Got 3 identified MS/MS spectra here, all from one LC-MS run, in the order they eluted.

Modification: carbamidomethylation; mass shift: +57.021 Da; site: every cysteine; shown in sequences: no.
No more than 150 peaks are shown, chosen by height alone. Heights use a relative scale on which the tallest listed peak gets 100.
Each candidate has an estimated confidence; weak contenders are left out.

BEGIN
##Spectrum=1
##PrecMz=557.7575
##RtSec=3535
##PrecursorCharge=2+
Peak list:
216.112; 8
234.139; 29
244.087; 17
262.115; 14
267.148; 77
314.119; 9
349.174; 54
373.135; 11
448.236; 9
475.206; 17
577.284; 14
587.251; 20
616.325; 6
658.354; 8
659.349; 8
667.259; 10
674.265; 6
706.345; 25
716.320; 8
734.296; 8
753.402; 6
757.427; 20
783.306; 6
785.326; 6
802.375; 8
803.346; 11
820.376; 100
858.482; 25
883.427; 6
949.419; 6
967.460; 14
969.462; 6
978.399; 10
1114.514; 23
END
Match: FFNEEVDSK - near certain, 99%
What each peak is: 216.112 [y4-NH3++], 267.148 [a2], 349.174 [y3], 373.135 [internal NEE], 448.236 [y4], 577.284 [y5], 667.259 [b5], 802.375 [y7-H2O], 803.346 [y7-NH3], 820.376 [y7], 949.419 [y8-H2O], 1114.514 [precursor]

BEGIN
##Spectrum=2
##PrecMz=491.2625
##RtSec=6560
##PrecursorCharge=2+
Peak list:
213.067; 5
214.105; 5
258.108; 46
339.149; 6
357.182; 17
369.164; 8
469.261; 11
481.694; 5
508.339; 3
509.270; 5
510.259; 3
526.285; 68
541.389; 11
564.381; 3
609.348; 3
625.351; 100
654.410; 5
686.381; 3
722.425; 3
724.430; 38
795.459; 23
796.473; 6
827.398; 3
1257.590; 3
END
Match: DAAVVGFFR - near certain, 99%
What each peak is: 258.108 [b3], 357.182 [b4], 469.261 [y3], 526.285 [y4], 625.351 [y5], 724.430 [y6], 795.459 [y7]

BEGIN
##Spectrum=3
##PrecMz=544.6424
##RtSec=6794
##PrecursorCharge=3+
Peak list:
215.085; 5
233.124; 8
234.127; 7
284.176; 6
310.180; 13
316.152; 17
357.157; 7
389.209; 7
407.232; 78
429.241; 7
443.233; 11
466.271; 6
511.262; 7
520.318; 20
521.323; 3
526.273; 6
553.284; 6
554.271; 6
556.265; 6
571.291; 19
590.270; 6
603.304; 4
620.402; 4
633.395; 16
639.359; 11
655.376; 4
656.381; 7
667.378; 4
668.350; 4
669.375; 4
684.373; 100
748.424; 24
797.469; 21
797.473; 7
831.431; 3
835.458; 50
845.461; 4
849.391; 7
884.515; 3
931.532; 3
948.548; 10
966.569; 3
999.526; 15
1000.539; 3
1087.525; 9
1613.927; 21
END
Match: KAQDAGLLSDIIPYK - near certain, 99%
What each peak is: 310.180 [y2], 316.152 [internal LSD], 407.232 [y3], 443.233 [b4], 466.271 [y8-NH3++], 520.318 [y4], 521.323 [y4 M+1], 553.284 [b6-H2O], 554.271 [b6-NH3], 571.291 [b6], 633.395 [y5], 656.381 [a7], 684.373 [b7], 748.424 [y6], 797.469 [b8], 835.458 [y7], 931.532 [y8-NH3], 948.548 [y8], 999.526 [b10]

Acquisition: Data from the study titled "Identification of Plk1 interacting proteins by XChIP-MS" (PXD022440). The material is from Xenopus laevis. The study asks which chromatin-bound and nuclear proteins interact with Polo-like kinase 1 during unperturbed DNA replication in Xenopus egg extracts. Sperm nuclei replicated in extract for 15 or 60 minutes were cross-linked, their chromatin was sheared, and it was immunoprecipitated with anti-Plk1 or pre-immune control serum before shotgun proteomics. Conditions of this sample: material: chromatin immunoprecipitate from sperm nuclei replicated in egg extract; extract: formaldehyde cross-linked chromatin immunoprecipitation, in-gel tryptic digest. Enzymatic digestion was performed using trypsin. Acquisition instrument: TripleTOF 4600.